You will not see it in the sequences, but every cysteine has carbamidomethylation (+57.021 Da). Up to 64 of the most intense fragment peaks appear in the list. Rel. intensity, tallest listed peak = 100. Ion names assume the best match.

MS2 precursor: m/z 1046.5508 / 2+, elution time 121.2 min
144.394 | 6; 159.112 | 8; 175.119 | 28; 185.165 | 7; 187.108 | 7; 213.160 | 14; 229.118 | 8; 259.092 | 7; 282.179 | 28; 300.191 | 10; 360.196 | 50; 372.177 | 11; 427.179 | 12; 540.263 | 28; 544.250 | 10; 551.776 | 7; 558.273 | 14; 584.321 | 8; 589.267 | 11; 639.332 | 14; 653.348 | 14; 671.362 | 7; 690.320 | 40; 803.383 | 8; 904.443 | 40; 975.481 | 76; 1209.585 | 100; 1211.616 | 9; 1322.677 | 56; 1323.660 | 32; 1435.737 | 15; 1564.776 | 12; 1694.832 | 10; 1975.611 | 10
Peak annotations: 1209.585 = y11 | 975.481 = y9 | 1322.677 = y12 | 360.196 = y3 | 690.320 = y6 | 904.443 = y8 | 1323.660 = y12+i | 175.119 = y1 | 282.179 = b3-18 | 1435.737 = y13 | 639.332 = b6-18 | 213.160 = b2 | 1564.776 = y14 | 589.267 = y5 | 372.177 = internal EEL | 300.191 = b3 | 229.118 = internal VE | 159.112 = internal SV-28 | 803.383 = y7 | 185.165 = a2 | 259.092 = internal EE | 187.108 = internal SV
Best hit: VLSVEELLYAATLTNDNAR [99%]
PTMs: none
Theoretical neutral mass: 2091.0848 Da
Error: +1.1 ppm
Matched intensity: 81%
Cleavages seen: 13 of 18
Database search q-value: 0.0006
Observed mass: 2091.087 Da

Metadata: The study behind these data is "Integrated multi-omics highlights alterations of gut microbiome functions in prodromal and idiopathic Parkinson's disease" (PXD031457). Recorded for this sample: organism: human gut metagenome; material: feces. Cleaved with trypsin. The instrument was Q Exactive HF.